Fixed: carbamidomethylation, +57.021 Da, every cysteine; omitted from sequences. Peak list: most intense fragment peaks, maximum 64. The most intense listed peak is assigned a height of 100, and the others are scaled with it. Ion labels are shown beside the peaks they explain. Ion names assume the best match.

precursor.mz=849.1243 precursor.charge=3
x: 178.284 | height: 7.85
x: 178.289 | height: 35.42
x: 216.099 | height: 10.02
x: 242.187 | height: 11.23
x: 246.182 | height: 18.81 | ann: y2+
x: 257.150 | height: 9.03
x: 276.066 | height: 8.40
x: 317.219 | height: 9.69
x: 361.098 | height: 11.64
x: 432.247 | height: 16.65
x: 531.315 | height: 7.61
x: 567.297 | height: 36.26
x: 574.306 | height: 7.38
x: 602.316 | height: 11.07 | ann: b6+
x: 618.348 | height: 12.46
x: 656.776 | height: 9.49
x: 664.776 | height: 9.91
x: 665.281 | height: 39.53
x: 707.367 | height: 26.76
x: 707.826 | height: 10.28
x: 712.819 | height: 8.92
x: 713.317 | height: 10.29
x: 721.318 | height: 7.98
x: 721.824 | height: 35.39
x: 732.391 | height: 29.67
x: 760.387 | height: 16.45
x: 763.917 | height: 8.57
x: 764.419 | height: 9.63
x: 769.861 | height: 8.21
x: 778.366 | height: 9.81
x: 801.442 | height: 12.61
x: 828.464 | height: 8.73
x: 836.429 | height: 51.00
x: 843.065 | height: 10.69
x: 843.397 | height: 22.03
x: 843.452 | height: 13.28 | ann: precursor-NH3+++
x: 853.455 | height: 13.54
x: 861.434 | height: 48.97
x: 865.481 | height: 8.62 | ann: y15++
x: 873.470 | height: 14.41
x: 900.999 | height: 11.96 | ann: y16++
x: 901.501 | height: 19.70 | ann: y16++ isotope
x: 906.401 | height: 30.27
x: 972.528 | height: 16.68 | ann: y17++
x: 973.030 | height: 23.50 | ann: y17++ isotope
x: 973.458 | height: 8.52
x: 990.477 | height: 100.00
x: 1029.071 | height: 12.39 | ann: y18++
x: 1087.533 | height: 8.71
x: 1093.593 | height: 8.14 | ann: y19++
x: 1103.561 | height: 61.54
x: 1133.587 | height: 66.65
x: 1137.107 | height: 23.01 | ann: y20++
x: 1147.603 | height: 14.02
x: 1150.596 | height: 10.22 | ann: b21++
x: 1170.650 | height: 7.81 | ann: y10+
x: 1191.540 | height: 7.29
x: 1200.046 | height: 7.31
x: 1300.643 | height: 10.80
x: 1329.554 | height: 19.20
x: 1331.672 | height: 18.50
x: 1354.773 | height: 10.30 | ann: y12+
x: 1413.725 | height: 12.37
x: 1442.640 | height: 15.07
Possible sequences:
1. SGKSELE[Methyl]AFEVALENVRPTVEVK (0.40)
2. something else (0.60)
Measured neutral mass: 2544.351 Da

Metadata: Sample origin: Escherichia coli. The sample: fraction: peptide SEC fraction 7. enzyme=trypsin. Instrument and fragmentation method: Orbitrap Fusion Lumos, HCD.